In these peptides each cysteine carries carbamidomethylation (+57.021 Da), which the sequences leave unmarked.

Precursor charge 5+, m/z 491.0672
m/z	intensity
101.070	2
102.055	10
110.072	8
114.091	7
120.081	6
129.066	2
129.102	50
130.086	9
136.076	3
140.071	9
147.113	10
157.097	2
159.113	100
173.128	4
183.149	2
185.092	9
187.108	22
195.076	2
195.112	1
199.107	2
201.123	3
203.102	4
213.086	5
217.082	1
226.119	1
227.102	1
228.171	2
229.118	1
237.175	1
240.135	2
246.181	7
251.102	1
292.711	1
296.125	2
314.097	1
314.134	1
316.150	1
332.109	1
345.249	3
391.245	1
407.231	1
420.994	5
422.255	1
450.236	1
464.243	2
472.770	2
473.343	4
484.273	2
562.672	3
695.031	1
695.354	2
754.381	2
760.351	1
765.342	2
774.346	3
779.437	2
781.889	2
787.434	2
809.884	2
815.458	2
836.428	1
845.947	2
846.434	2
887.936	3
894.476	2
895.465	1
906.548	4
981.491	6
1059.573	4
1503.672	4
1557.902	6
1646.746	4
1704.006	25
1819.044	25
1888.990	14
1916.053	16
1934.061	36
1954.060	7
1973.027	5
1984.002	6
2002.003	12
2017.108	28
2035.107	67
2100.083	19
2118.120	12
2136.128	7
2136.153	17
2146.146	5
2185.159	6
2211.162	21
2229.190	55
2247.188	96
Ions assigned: 102.055 (Imm-E) | 129.102 (y1-H2O) | 130.086 (y1-NH3) | 147.113 (y1) | 159.113 (a2) | 173.128 (y3 2+) | 185.092 (internal-TT-H2O) | 187.108 (b2) | 201.123 (internal-TV) | 203.102 (internal-TT) | 217.082 (internal-TD) | 228.171 (y2-H2O) | 229.118 (internal-VE) | 237.175 (y4 2+) | 246.181 (y2) | 292.711 (y5-NH3 2+) | 314.097 (internal-TDD-H2O) | 316.150 (b3) | 332.109 (internal-TDD) | 345.249 (y3) | 473.343 (y4) | 1059.573 (y19-H2O 2+) | 1704.006 (y15) | 1819.044 (y16) | 1916.053 (y17-H2O) | 1934.061 (y17) | 2017.108 (y18-H2O) | 2035.107 (y18) | 2136.153 (y19) | 2247.188 (y20-H2O)
Hits:
#1 SVETTDDGTTRRTETTVKKVVK, highly likely, 90%
Chemical formula: C101H179N31O39 | Monoisotopic mass: 2450.2976 Da | Mass error: +0.8 ppm | Matched intensity: 65% | Cleavages seen: 10 of 21

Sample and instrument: Sample origin: Mus musculus. Which protease was used? None; the peptides were measured undigested. The peptides were measured on Q Exactive.